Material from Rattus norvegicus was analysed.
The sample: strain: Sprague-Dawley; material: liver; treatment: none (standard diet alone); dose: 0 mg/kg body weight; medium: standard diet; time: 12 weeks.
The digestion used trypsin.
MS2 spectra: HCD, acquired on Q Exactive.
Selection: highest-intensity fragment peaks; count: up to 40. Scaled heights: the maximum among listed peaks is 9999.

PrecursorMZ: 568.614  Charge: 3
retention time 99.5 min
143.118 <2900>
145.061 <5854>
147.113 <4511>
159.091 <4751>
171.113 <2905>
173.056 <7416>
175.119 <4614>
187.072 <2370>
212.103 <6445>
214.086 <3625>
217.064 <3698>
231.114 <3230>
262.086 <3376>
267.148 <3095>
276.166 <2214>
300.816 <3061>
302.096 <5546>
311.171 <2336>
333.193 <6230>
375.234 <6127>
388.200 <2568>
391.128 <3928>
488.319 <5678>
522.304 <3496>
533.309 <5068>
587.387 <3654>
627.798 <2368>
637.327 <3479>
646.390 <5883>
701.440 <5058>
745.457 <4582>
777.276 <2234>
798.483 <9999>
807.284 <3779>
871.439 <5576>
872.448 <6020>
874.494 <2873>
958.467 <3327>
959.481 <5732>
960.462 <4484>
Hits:
1. VAVSADPNVPNVIVTR with an iron(III) ion in place of three protons (+52.911 Da); the site is not settled (0.90)
Protein: Rho GDP-dissociation inhibitor 1 (Arhgdia, Q5XI73) | Position in protein: 59-74 | Protein's organism: Rattus norvegicus | Precursor neutral mass: 1702.820 Da
Fragment matches:
143.118 <2900> [a2]
145.061 <5854> [?]
147.113 <4511> [?]
159.091 <4751> [?]
171.113 <2905> [b2]
173.056 <7416> [?]
175.119 <4614> [y1]
187.072 <2370> [?]
212.103 <6445> [?]
214.086 <3625> [?]
217.064 <3698> [?]
231.114 <3230> [?]
262.086 <3376> [?]
267.148 <3095> [?]
276.166 <2214> [y2]
300.816 <3061> [?]
302.096 <5546> [?]
311.171 <2336> [internal PNV]
333.193 <6230> [?]
375.234 <6127> [y3]
388.200 <2568> [?]
391.128 <3928> [?]
488.319 <5678> [y4]
522.304 <3496> [?]
533.309 <5068> [?]
587.387 <3654> [y5]
627.798 <2368> [?]
637.327 <3479> [?]
646.390 <5883> [?]
701.440 <5058> [?]
745.457 <4582> [?]
777.276 <2234> [?]
798.483 <9999> [y7]
807.284 <3779> [b8]
871.439 <5576> [?]
872.448 <6020> [?]
874.494 <2873> [?]
958.467 <3327> [?]
959.481 <5732> [?]
960.462 <4484> [?]